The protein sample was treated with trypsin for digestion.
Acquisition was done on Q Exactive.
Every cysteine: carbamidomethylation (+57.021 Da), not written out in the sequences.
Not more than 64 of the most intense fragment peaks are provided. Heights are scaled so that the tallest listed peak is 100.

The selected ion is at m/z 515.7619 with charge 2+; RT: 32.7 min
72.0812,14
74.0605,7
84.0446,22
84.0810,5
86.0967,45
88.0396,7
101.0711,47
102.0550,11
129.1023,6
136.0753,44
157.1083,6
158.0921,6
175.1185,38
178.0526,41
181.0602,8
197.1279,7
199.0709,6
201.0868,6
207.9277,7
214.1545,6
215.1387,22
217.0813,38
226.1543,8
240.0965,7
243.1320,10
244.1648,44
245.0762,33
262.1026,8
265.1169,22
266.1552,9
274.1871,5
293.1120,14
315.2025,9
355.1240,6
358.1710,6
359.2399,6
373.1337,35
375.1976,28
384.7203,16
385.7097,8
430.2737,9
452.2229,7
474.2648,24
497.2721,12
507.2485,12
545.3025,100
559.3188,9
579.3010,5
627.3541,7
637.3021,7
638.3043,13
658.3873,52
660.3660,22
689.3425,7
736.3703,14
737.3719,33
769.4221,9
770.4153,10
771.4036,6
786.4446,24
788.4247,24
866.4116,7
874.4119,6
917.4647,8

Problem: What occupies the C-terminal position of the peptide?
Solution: That is arginine (R).

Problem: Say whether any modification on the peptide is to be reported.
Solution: None to report.

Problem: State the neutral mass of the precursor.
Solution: 1029.509 Da, where the mass equals 2 times (m/z − 1.00728).

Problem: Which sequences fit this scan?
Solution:
#1 DEQIAVAER, probability 99%

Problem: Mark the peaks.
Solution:
m/z 72.0812: imm. V
m/z 84.0446: imm. E-H2O
m/z 86.0967: imm. L/I
m/z 88.0396: a1
m/z 101.0711: imm. Q
m/z 102.0550: imm. E
m/z 157.1083: y1-H2O
m/z 158.0921: y1-NH3
m/z 175.1185: y1
m/z 201.0868: int(AE)
m/z 217.0813: a2
m/z 245.0762: b2
m/z 355.1240: b3-H2O
m/z 358.1710: y3-NH3
m/z 373.1337: b3
m/z 375.1976: y3
m/z 384.7203: y7-H2O++
m/z 474.2648: y4
m/z 507.2485: precursor-NH3++
m/z 545.3025: y5
m/z 658.3873: y6
m/z 769.4221: y7-NH3
m/z 786.4446: y7
Another precursor seems to contribute: IEQTEAALR (2+, m/z 515.78): b2 243.1320, y3 359.2399, y4 430.2737, y5 559.3188, y6 660.3660, y7 788.4247, y8 917.4647